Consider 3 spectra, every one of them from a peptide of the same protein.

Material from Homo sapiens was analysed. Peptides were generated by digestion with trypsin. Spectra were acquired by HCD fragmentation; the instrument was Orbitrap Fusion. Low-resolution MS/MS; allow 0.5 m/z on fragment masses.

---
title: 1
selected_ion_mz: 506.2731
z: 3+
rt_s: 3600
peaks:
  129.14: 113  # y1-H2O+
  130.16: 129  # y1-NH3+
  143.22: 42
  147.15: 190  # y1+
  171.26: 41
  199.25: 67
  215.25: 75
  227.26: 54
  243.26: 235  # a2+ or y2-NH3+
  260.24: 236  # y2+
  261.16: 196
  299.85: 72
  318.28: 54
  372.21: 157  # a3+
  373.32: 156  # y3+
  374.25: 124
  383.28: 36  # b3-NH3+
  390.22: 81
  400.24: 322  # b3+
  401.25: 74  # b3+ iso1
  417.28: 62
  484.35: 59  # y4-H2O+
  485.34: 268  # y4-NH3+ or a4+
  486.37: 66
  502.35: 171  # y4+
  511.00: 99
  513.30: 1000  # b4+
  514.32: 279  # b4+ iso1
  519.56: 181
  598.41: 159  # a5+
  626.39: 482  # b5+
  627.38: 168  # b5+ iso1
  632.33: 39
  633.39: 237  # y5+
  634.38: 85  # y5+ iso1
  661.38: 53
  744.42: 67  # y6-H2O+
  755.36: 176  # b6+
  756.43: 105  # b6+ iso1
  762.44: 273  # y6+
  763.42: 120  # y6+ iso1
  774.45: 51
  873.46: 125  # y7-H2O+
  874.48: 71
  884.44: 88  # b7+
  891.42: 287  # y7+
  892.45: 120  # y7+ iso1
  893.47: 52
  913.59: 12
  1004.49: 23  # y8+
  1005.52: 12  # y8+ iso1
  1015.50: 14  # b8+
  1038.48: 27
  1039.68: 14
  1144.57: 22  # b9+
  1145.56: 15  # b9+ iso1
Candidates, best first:
1. NRELLEEMEILK (prob. 99%)

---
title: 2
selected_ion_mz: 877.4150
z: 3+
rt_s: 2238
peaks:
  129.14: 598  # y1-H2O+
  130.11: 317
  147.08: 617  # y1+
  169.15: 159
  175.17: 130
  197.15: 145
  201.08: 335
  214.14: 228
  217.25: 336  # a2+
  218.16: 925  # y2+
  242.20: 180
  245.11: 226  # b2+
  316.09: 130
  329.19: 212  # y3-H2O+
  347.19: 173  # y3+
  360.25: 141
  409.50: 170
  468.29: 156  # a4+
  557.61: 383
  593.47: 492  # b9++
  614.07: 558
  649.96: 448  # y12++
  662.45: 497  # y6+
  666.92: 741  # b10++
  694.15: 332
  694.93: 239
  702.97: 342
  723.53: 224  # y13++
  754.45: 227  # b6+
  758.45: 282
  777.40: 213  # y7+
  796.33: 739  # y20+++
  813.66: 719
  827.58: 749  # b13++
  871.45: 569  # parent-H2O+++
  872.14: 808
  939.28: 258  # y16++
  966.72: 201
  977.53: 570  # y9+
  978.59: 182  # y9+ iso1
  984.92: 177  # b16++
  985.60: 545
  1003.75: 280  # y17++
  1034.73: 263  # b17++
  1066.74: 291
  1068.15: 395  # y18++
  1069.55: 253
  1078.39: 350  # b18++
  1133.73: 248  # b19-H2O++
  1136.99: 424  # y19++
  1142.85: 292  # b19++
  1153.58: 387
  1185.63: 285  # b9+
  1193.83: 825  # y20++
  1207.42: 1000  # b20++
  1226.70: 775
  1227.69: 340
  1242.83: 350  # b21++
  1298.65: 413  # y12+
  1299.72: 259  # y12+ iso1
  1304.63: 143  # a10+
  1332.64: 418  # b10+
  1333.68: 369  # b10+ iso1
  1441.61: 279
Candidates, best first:
1. IMNHEERFQFPSHVTDVSEEAK (prob. 99%)

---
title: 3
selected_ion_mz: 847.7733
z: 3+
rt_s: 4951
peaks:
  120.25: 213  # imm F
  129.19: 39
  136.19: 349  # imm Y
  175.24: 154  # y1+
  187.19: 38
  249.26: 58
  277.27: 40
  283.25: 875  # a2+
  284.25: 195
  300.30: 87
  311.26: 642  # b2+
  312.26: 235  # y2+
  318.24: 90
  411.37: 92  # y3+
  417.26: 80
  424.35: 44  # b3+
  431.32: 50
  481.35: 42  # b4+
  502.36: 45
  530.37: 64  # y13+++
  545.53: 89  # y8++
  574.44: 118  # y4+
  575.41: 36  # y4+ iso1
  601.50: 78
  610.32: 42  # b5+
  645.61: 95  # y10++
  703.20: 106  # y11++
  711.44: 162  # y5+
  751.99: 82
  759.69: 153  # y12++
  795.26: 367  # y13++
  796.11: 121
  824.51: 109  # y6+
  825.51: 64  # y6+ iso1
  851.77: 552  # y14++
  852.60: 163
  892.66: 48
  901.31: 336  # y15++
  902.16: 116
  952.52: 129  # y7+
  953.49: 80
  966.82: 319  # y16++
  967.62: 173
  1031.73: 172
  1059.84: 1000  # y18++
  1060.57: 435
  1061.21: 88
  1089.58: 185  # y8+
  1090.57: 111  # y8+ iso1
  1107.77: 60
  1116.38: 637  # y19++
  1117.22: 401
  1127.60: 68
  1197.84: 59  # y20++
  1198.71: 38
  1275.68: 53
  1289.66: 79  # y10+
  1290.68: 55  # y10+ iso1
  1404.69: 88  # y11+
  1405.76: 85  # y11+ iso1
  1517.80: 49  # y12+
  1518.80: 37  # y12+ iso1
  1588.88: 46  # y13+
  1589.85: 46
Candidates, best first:
1. FYIGEMVLAIDSIHQLHYVHR (prob. 99%)

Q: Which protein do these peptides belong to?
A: Serine/threonine-protein kinase MRCK beta (CDC42BPB, Q9Y5S2).